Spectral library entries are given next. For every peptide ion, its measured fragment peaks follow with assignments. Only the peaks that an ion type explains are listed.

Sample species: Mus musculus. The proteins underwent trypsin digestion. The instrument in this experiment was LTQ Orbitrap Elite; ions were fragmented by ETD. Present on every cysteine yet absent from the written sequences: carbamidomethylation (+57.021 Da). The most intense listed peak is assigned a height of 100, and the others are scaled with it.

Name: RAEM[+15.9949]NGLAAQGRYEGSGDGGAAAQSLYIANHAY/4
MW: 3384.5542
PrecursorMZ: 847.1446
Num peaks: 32
174.135 81 c1
245.172 45 c2
374.160 94 z3
374.217 46 c3
488.201 79 z4
489.212 27 z4+H
521.252 59 c4
559.241 40 z5
635.290 47 c5
672.321 75 z6
692.321 27 c6
805.398 50 c7
835.382 55 z7
876.435 89 c8
948.470 45 z8
1074.525 49 c32+++
1132.565 22 c11
1220.060 29 c25++
1220.561 54 z24++
1256.071 67 z25++
1276.592 55 c26++
1291.567 25 z26++
1358.122 50 c27++
1358.634 100 c27++ isotope
1376.652 30 z13
1414.652 19 c28++
1433.667 22 z14
1450.197 54 c29++
1507.217 76 c30++
1571.706 24 z31++
1572.208 57 z31++ isotope
1607.238 50 z32++
Match confidence: 99%

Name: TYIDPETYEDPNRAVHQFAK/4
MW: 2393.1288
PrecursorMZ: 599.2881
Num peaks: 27
131.093 18 z1
202.131 23 z2
349.200 65 z3
395.228 43 c3
470.766 69 z8++
477.259 54 z4
607.308 23 c5
633.826 100 z11++
736.348 47 c6
806.364 42 c13++
830.400 45 z14++
837.393 15 c7
894.942 28 z15++
941.526 17 z8+H
959.951 48 c16++
1000.466 13 c8
1000.959 31 z17++
1001.464 46 z17++ isotope
1023.984 41 c17++
1024.481 63 c17++ isotope
1097.519 17 c18++
1098.017 38 c18++ isotope
1129.506 67 c9
1133.043 33 c19++
1267.649 25 z11+H
1455.626 36 c12
1660.811 15 z14+H
Match confidence: 99%